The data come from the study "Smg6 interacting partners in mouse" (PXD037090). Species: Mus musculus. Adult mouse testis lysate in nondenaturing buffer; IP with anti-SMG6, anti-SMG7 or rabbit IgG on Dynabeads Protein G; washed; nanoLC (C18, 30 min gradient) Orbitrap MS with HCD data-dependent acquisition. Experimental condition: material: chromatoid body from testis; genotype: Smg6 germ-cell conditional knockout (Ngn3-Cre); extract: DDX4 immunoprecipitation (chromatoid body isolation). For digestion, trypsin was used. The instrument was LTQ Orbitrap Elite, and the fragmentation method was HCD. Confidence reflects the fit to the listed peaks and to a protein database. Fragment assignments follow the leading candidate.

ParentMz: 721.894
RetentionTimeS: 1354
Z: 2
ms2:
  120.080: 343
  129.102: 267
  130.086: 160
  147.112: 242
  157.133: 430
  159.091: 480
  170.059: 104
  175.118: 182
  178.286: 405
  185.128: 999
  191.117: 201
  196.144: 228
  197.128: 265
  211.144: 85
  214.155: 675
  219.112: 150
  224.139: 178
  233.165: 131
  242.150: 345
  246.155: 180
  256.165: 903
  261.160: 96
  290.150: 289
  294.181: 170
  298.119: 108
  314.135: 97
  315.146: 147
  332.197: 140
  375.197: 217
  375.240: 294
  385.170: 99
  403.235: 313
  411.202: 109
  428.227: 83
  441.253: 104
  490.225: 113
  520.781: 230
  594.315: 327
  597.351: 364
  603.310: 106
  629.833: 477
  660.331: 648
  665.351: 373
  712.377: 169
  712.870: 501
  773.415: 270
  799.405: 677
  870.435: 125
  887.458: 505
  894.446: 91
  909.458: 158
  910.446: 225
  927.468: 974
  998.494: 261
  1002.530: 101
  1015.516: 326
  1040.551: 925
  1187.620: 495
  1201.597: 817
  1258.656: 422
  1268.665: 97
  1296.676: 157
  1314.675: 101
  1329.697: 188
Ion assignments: 147.112 [y1] | 294.181 [y2] | 441.253 [y3] | 597.351 [y4] | 712.377 [y5] | 799.405 [y6] | 927.468 [y7] | 1040.551 [y8] | 520.781 [y8++] | 1187.620 [y9] | 594.315 [y9++] | 1258.656 [y10] | 629.833 [y10++] | 1329.697 [y11] | 665.351 [y11++] | 185.128 [b2] | 256.165 [b3] | 403.235 [b4] | 1002.530 [b9] | 1296.676 [b11] | 129.102 [y1-H2O] | 130.086 [y1-NH3] | 909.458 [y7-H2O] | 910.446 [y7-NH3] | 157.133 [a2] | 375.240 [a4] | 191.117 [internal AF-CO] | 214.155 [internal LQ-CO] | 219.112 [internal AF] | 233.165 [internal FL-CO] | 242.150 [internal LQ] | 261.160 [internal FL] | 290.150 [internal AAF] | 332.197 [internal AFL] | 120.080 [F immonium]
Peptide call: IAAFLQSDRFFK
ID confidence: confident
Other possibilities: -
Matched intensity: 64% | Bonds covered: 11 of 11 | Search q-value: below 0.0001 | Organism: Mus musculus | Observed mass: 1441.773 Da | Stretches of unproven order: none